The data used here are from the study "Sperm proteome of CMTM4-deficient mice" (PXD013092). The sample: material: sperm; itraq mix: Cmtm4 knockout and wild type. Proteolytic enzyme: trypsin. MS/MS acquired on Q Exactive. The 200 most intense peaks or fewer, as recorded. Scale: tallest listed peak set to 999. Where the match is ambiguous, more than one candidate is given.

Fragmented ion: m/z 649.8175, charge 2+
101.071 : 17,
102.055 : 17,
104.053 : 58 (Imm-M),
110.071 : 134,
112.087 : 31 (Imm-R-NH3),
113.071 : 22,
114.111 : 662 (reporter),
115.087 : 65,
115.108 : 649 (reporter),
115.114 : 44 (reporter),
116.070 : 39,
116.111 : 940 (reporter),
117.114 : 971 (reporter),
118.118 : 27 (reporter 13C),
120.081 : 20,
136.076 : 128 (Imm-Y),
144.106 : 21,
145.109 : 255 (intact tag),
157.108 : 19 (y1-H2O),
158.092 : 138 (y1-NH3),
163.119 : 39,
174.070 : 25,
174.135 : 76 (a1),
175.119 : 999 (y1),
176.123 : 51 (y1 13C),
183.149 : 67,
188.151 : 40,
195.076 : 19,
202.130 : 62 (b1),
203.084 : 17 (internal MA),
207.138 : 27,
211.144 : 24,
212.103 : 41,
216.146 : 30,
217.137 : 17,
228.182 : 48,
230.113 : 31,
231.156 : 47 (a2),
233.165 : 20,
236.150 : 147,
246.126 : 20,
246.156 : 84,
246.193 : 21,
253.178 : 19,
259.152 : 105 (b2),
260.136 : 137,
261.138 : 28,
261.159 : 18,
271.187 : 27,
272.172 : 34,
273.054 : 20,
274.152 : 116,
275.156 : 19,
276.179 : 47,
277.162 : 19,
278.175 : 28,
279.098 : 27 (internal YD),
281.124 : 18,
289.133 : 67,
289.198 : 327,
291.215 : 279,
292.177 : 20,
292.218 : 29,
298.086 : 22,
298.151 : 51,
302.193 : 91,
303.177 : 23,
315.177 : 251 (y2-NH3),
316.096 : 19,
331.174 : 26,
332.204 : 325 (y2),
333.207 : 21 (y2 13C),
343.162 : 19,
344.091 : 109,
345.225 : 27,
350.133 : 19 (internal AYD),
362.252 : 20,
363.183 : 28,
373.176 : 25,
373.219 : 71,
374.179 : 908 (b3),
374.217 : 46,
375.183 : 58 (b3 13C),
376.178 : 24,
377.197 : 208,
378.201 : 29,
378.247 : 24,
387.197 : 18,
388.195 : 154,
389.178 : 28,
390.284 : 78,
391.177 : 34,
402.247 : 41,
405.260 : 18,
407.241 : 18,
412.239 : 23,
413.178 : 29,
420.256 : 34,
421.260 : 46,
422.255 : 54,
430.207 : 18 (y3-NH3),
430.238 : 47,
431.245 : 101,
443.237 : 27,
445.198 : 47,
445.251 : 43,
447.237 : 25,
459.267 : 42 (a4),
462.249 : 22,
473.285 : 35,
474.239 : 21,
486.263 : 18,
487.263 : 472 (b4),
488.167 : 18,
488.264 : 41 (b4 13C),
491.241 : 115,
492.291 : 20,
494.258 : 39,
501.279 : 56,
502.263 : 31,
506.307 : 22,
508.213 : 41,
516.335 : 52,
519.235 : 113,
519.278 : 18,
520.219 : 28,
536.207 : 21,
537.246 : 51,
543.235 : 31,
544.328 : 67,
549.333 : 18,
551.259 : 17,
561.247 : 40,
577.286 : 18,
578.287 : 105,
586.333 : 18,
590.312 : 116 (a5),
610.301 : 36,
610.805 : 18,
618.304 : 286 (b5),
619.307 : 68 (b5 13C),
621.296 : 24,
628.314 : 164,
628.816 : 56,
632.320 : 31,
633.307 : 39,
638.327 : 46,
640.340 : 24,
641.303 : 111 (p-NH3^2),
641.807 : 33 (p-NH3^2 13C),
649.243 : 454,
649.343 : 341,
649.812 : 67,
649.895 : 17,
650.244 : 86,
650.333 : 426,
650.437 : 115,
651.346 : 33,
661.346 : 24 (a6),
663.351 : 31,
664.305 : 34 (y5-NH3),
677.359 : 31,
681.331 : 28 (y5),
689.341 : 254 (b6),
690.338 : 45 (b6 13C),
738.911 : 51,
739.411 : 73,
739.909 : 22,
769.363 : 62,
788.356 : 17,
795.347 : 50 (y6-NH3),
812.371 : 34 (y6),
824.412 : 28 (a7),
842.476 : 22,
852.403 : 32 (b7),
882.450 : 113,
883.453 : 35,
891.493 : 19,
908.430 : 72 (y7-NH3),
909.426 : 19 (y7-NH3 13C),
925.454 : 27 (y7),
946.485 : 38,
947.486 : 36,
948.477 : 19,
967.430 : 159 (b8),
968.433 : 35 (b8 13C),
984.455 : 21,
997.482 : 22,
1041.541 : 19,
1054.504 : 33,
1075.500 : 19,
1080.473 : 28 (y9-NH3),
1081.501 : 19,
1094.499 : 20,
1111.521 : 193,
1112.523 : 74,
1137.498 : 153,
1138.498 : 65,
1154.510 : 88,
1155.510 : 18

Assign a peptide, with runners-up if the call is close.
(itraq4)-GGDLMAYDR(cit)R - 0.90

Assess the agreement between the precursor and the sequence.
The expected m/z is 649.8176, making the error -0.2 ppm.

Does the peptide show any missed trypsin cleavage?
It has none.

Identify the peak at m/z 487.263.
The ion observed at m/z 487.263 is b4. It represents the first 4 residues (GGDL), charge 1+.

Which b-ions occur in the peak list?
b1, b2, b3, b4, b5, b6, b7 and b8.